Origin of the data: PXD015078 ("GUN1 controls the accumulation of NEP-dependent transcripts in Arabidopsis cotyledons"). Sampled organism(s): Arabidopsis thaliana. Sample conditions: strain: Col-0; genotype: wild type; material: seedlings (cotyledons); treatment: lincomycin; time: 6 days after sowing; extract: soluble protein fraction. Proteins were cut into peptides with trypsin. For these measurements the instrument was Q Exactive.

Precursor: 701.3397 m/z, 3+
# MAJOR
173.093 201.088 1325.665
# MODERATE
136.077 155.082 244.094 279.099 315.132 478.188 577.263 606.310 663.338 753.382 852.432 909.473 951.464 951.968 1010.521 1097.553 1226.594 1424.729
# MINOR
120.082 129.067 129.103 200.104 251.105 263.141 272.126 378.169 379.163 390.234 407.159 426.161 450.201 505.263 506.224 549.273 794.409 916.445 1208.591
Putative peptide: AEAGADYVVESTGVFTDKDK
Match confidence: very strong
Chemical formula: C91H140N22O35 | Theoretical neutral mass: 2100.9851 Da | Mass error: +5.8 ppm | Matched intensity: 84% | Peptide ends: one end was not made by the enzyme | Order not fixed by the main ion series: A1-E2, G4-D6, G13-V14, K18-K20
Fragment ions:
120.082,imm(F)
129.067,int(AG)
129.103,y1-18
136.077,imm(Y)
173.093,a2
200.104,int(AGA)
201.088,b2
244.094,int(GAD)
251.105,int(DY-28)
263.141,int(YV)
272.126,b3
279.099,int(DY)
315.132,int(AGAD)
378.169,int(DYV)
390.234,y3
407.159,int(GADY)
505.263,y4
549.273,y10(2+)
606.310,y5
663.338,y12(2+)
753.382,y6
794.409,y14(2+)
909.473,y8
951.464,y18(2+)
951.968,y18(2+) isotope
1010.521,y9
1097.553,y10
1208.591,y11-18
1226.594,y11
1325.665,y12
1424.729,y13